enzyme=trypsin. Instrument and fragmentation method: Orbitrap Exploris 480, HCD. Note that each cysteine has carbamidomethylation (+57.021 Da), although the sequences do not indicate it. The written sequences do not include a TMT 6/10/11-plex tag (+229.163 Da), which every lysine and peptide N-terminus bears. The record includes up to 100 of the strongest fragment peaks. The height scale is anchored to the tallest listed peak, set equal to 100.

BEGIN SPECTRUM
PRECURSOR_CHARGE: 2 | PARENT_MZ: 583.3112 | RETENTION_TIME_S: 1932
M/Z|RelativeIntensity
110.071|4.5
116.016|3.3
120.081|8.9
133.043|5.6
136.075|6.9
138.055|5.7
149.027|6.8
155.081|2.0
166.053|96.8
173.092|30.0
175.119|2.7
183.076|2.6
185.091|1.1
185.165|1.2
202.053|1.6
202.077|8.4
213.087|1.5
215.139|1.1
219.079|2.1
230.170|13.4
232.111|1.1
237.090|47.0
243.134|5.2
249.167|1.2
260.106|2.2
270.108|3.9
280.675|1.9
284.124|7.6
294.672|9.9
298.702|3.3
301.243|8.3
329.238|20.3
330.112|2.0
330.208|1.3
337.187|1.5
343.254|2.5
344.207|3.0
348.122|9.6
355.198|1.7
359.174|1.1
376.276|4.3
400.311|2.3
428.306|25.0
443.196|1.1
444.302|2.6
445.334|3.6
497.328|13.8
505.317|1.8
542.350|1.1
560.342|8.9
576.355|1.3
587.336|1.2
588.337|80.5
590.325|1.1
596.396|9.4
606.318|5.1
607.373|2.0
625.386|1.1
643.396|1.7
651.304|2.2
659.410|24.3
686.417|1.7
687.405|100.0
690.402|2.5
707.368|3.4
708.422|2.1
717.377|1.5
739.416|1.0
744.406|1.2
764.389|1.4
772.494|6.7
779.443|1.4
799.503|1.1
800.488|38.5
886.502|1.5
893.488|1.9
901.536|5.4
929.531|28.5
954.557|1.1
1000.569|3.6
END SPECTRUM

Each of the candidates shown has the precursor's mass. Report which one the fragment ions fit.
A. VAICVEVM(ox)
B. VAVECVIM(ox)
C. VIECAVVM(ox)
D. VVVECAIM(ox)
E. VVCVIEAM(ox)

E, that is, VVCVIEAM(ox). Counting the matched b and y ions gives 3 for A, 3 for B, 3 for C, 4 for D and 9 for E.

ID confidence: very high
Annotation:
ion	m/z
Imm-C(cam)	133.04
y1	166.05
y2-CH4SO	173.09
int. IE-CO	215.14
y2-H2O	219.08
tag ion	230.17
int. VC-CO	232.11
y2	237.09
int. IE	243.13
int. VC	260.11
a1	301.24
b1	329.24
y3-H2O	348.12
int. VCV	359.17
a2	400.31
b2	428.31
a3	560.34
b3	588.34
a4	659.41
b4	687.41
a5	772.49
b5	800.49
a6	901.54
b6	929.53
b7	1000.57